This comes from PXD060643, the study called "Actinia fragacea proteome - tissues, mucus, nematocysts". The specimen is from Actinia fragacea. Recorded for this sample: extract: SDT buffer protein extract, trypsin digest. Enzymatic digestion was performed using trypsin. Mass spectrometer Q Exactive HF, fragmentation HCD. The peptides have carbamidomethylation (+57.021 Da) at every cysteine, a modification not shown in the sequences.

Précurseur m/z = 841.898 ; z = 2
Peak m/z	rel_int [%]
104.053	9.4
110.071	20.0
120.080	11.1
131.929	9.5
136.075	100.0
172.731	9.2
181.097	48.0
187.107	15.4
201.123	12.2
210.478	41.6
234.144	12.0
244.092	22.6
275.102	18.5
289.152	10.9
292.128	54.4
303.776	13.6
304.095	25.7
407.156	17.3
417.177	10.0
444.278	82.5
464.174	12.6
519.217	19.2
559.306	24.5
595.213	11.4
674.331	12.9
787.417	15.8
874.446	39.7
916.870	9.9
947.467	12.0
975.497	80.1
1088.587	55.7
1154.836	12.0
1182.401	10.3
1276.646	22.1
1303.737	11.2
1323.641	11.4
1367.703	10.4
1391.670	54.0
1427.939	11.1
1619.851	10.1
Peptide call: YQDGMITSLDDPLSK
Reliability: 99%
Bonds covered: 11 of 14
Order taken from the database: Y1-Q2, P12-L13, S14-K15
What each peak is:
104.053  imm M
136.075  imm Y
201.123  internal-SL
234.144  y2
244.092  internal-QD
275.102  b2-17
292.128  b2
304.095  internal-DGM
407.156  b3
417.177  internal-DGMI
444.278  y4
464.174  b4
559.306  y5
595.213  b5
674.331  y6
787.417  y7
874.446  y8
975.497  y9
1088.587  y10
1276.646  y12
1391.670  y13